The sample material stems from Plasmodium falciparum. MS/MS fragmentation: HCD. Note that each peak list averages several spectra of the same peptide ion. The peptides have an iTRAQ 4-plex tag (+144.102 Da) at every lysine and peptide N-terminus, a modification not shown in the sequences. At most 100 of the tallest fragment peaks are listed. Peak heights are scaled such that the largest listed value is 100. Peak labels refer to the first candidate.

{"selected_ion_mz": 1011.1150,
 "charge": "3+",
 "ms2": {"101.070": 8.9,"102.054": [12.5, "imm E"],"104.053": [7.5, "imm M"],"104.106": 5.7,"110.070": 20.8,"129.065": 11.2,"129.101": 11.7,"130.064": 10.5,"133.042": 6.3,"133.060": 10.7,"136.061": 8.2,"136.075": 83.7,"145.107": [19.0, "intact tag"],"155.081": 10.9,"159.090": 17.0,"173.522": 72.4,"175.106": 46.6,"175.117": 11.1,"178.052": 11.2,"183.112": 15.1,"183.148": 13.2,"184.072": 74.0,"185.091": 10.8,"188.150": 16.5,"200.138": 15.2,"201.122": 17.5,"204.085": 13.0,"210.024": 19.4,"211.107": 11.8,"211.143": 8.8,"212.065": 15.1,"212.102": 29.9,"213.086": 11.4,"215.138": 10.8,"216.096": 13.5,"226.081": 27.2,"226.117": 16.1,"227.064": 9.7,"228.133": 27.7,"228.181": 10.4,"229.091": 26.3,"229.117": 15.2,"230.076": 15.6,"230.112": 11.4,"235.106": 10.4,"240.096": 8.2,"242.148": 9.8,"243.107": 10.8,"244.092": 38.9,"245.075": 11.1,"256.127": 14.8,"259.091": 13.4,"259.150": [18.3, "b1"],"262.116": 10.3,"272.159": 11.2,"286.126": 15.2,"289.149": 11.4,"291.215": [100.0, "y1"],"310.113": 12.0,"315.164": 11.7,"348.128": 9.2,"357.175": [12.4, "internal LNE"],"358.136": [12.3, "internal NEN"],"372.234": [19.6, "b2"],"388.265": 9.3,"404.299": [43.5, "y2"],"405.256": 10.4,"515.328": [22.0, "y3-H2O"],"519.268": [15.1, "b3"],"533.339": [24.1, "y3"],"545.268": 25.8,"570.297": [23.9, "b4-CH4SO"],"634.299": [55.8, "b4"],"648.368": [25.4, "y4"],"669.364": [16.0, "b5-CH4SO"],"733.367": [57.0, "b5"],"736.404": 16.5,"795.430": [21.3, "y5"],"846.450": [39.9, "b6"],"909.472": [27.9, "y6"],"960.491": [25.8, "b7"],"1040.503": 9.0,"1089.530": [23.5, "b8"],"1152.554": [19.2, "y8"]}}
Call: NIM(+15.99)DVLNEFS(+79.97)SSNGMNENFDELK, probability 40%; or NIM(+15.99)DVLNEFSS(+79.97)SNGMNENFDELK, probability 30%; or NIM(+15.99)DVLNEFSSS(+79.97)NGMNENFDELK, probability 30%
Localization is not certain.